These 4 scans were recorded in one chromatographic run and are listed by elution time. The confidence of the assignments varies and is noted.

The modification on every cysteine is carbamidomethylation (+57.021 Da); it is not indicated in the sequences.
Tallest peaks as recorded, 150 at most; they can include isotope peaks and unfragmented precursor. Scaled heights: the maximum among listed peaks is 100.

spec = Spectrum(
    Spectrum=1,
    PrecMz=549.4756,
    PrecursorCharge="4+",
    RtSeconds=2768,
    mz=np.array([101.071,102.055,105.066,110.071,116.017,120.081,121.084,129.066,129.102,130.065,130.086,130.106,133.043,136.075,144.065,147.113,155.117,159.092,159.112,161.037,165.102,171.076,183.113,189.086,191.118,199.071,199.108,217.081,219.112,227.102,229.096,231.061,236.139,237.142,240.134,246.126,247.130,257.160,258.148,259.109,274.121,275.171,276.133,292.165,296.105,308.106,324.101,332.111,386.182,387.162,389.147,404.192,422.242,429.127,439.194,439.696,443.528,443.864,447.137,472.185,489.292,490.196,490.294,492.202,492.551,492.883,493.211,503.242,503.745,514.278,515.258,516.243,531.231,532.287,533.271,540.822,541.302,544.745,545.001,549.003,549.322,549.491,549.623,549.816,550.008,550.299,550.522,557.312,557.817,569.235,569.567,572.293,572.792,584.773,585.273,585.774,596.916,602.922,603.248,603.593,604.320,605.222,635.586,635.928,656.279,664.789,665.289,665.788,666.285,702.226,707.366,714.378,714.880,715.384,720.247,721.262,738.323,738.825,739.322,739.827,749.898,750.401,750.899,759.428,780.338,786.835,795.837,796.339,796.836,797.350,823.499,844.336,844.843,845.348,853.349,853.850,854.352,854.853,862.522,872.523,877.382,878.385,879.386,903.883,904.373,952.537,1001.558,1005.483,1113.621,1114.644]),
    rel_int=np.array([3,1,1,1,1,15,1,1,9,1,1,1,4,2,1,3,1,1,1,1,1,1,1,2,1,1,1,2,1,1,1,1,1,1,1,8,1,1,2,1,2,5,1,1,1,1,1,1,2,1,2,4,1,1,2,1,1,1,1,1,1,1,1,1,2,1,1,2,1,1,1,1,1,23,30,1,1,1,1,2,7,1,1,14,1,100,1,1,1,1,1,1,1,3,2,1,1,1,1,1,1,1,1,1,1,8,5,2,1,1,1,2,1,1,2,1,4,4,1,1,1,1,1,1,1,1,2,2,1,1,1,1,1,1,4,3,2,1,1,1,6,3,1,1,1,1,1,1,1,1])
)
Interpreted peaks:
492.202,y4
877.382,y7 +PCK
439.194,y7^2
1005.483,y8 +K
503.242,y8^2
584.773,y9^2 +Y
664.789,y10^2 +C
443.528,y10^3
738.323,y11^2 +F
492.551,y11^3
795.837,y12^2 +D
853.349,y13^2 +N(deam)
569.235,y13^3
602.922,y14^3 +T
274.121,b2 +CL
389.147,b3 +D
490.196,b4 +T
605.222,b5 +N(deam)
720.247,b6 +D
231.061,y2-18
387.162,y3-18
656.279,y10-17^2
786.835,y12-18^2
844.336,y13-18^2
472.185,b4-18
133.043,a1
246.126,a2
386.182,int(KPC)
447.137,int(DTN(deam)D)
514.278,int(KPCK)
120.081,Imm-F
136.075,Imm-Y
121.084,Imm-F isotope
247.130,a2 isotope
439.696,y7^2 isotope
443.864,y10^3 isotope
492.883,y11^3 isotope
503.745,y8^2 isotope
569.567,y13^3 isotope
585.273,y9^2 isotope
585.774,y9^2 2nd isotope
665.289,y10^2 isotope
665.788,y10^2 2nd isotope
666.285,y10^2 3rd isotope
738.825,y11^2 isotope
739.322,y11^2 2nd isotope
739.827,y11^2 3rd isotope
796.339,y12^2 isotope
796.836,y12^2 2nd isotope
844.843,y13-18^2 isotope
845.348,y13-18^2 2nd isotope
853.850,y13^2 isotope
854.352,y13^2 2nd isotope
854.853,y13^2 3rd isotope
878.385,y7 isotope
879.386,y7 2nd isotope
Proposed peptides:
  CLDTN(deam)DFCYKPCKSRDD [99%]
Modified residues: deamidation on N5
Molecular formula: C89H135N25O34S3
Matched intensity: 30%
Backbone bonds with an ion: 10 of 16
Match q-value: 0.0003
Neutral mass: 2193.873 Da

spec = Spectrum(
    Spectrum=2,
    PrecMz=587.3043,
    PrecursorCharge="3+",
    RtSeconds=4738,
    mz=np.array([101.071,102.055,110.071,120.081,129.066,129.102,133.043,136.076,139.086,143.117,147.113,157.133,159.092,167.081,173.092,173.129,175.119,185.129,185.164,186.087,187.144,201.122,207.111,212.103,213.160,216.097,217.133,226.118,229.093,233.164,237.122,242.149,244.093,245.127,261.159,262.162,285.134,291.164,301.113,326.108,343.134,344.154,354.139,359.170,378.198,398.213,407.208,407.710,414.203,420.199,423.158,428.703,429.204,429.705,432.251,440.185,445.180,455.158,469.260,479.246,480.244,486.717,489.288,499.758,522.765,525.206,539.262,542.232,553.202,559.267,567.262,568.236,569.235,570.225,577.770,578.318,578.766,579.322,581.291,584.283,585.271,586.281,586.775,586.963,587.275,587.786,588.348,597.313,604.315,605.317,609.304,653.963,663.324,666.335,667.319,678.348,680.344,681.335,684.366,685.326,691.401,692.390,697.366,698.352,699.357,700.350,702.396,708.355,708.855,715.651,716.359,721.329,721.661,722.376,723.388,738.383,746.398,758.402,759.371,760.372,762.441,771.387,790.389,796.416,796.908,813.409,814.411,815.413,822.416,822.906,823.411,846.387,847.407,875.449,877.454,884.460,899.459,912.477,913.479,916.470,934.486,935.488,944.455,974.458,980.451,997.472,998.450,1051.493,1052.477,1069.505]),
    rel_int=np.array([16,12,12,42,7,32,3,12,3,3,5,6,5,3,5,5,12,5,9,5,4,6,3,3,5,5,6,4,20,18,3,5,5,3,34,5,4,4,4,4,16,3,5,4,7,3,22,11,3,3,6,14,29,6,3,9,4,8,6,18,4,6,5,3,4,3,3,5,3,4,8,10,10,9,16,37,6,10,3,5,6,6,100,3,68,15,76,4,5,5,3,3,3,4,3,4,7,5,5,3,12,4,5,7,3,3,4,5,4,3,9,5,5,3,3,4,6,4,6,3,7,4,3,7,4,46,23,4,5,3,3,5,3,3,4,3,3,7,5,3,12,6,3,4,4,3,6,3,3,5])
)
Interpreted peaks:
147.113,y1 +K
291.164,y3 +SG
378.198,y4 +S
479.246,y5 +T
578.318,y6 +V
691.401,y7 +I
762.441,y8 +A
877.454,y9 +D
934.486,y10 +G
226.118,b2 +QP
585.271,b5 +N(deam)MI
698.352,b6 +L
998.450,b9 +QGD
1069.505,b10 +A
129.102,y1-18
916.470,y10-18
522.765,y11-18^2
759.371,y15-17^2
455.158,b4-17
567.262,b5-18
568.236,b5-17
680.344,b6-18
681.335,b6-17
980.451,b9-18
1051.493,b10-18
1052.477,b10-17
101.071,a1
581.291,parent-18^3
244.093,int(GDA)
301.113,int(QGD)
480.244,y5 isotope
579.322,y6 isotope
699.357,b6 isotope
935.488,y10 isotope
Proposed peptides:
  QPN(deam)MILQGDAIVTSSGK [98%]
Modified residues: deamidation on N3
Molecular formula: C74H126N20O27S
Matched intensity: 21%
Backbone bonds with an ion: 12 of 16
Neutral mass: 1758.891 Da

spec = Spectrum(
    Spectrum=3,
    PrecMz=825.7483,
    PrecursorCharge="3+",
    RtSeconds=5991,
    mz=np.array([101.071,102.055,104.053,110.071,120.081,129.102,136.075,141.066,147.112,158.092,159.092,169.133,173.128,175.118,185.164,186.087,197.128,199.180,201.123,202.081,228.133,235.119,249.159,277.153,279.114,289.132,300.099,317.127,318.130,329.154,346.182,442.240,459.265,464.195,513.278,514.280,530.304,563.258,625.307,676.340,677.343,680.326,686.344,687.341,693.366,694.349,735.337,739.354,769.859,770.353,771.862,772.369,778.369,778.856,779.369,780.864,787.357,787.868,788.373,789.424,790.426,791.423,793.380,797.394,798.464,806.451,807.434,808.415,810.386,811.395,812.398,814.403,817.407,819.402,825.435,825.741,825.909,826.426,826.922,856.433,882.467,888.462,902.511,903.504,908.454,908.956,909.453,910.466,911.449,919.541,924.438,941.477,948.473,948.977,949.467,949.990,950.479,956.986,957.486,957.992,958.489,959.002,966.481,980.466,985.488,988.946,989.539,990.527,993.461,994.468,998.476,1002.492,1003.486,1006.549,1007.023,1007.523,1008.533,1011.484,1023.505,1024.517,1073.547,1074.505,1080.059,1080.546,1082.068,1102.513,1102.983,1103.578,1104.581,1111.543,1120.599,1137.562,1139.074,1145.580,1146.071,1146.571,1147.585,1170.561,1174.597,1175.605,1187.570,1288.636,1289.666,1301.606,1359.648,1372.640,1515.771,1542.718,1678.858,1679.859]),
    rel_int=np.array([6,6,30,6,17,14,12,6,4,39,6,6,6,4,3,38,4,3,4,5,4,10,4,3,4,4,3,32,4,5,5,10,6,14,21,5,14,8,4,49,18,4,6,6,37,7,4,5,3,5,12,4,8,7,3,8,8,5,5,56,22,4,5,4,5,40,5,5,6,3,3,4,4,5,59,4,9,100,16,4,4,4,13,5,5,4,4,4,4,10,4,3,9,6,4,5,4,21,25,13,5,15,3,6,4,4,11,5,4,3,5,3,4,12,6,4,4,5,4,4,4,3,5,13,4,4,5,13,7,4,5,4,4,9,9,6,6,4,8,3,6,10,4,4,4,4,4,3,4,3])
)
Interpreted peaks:
175.118,y1 +R
346.182,y3 +NG
459.265,y4 +L
530.304,y5 +A
693.366,y6 +Y
806.451,y7 +I
919.541,y8 +I
1006.549,y9 +S
1103.578,y10 +N(-nh3)
1174.597,y11 +A
1288.636,y12 +N
1515.771,y14 +NL
1678.858,y15 +Y
908.454,y16^2 +H
956.986,y17^2 +P
1080.059,y19^2 +FV
1145.580,y20^2 +M
186.087,b2 +NA
317.127,b3 +M
464.195,b4 +F
563.258,b5 +V
1187.570,b10
1301.606,b11 +N
1372.640,b12 +A
735.337,b13^2 +N(-nh3)
778.856,b14^2 +S
329.154,y3-17
442.240,y4-17
513.278,y5-17
676.340,y6-17
789.424,y7-17
902.511,y8-17
989.539,y9-17
948.473,y17-17^2
300.099,b3-17
1170.561,b10-17
769.859,b14-18^2
158.092,a2
289.132,a3
825.741,parent^3
169.133,int(VP-28)
173.128,int(SI-28)
197.128,int(VP)
201.123,int(SI)
228.133,int(NL)
235.119,int(PH)
249.159,int(IY-28)
277.153,int(IY)
279.114,int(MF)
625.307,int(PHYNL)
739.354,int(PHYNLN)
104.053,Imm-M
110.071,Imm-H
120.081,Imm-F
136.075,Imm-Y
318.130,b3 isotope
514.280,y5-17 isotope
677.343,y6-17 isotope
790.426,y7-17 isotope
791.423,y7-17 2nd isotope
908.956,y16^2 isotope
909.453,y16^2 2nd isotope
948.977,y17-17^2 isotope
957.486,y17^2 isotope
957.992,y17^2 2nd isotope
958.489,y17^2 3rd isotope
1104.581,y10 isotope
1175.605,y11 isotope
1679.859,y15 isotope
Proposed peptides:
  NAMFVPHYNLNAN(-nh3)SIIYALNGR [55%]
  NAMFVPHYNLN(-nh3)ANSIIYALNGR [15%]
The doubt is over which residue is modified.
Neutral mass: 2474.223 Da

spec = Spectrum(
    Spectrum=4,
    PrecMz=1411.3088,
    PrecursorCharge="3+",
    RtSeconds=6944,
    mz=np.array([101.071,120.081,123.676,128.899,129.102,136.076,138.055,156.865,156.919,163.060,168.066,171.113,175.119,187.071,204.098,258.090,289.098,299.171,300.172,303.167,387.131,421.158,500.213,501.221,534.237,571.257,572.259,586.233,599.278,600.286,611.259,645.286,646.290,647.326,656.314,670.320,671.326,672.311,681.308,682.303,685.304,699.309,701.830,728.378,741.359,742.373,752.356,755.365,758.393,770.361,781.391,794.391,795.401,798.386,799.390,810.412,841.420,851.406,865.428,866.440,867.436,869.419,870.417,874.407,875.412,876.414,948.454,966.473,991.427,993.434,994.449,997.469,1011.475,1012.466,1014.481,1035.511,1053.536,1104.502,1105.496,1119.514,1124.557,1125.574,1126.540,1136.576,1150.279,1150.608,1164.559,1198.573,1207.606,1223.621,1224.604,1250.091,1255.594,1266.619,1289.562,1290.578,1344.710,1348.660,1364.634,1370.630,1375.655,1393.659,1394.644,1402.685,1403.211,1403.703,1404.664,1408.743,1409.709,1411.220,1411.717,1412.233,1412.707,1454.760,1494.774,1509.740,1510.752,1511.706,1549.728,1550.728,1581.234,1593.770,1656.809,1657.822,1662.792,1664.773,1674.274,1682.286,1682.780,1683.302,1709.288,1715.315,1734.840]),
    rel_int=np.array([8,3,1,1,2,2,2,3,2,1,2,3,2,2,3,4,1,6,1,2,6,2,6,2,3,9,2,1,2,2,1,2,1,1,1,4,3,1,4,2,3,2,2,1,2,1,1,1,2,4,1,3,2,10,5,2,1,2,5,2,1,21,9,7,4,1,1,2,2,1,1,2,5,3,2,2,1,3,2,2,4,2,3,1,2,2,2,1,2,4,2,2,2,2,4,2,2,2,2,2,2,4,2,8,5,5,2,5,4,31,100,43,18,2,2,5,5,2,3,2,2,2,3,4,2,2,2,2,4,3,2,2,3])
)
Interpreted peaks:
204.098,y2 +NA
303.167,y3 +V
874.407,y9
1011.475,y10 +H
1124.557,y11 +L
1223.621,y12 +V
1509.740,y15 +TGQ
755.365,y15^2
1656.809,y16 +F
997.469,y19^2 +SSY
1119.514,y21^2 +Q(deam)D
1682.286,y30^2
171.113,b2 +VA
299.171,b3 +Q
685.304,b6 +PCE
798.386,b7 +I
869.419,b8 +A
966.473,b9 +P
1289.562,b11 +CY
1549.728,b13 +LF
1662.792,b14 +L
187.071,y2-17
810.412,y9-64
994.449,y10-17
1344.710,y14-64
1709.288,y31-17^2
851.406,b8-18
948.454,b9-18
841.420,a8
387.131,int(PCE)
421.158,int(PCY)
534.237,int(PCYL)
571.257,int(PCEIA)
681.308,int(PCYLF)
794.391,int(PCYLFL)
101.071,Imm-Q
120.081,Imm-F
136.076,Imm-Y
300.172,b3 isotope
572.259,int(PCEIA) isotope
795.401,int(PCYLFL) isotope
799.390,b7 isotope
870.417,b8 isotope
875.412,y9 isotope
876.414,y9 2nd isotope
1510.752,y15 isotope
1550.728,b13 isotope
1657.822,y16 isotope
1682.780,y30^2 isotope
Proposed peptides:
  VAQPCEIAPCYLFLATCQ(deam)DSSYFTGQVLHPNGGM(ox)VVNA [50%]
  VAQPCEIAPCYLFLATCQDSSYFTGQVLHPNGGM(ox)VVNA isolated at M+1 [35%]
The 1 Da shift has two readings: isotope or deamidation.
Neutral mass: 4230.905 Da

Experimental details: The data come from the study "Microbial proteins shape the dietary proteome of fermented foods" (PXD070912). Experimental condition: material: tempeh; extract: SDS lysate, S-Trap tryptic peptides. Digested with trypsin. The spectra come from Orbitrap Exploris 480, and fragmentation was by HCD.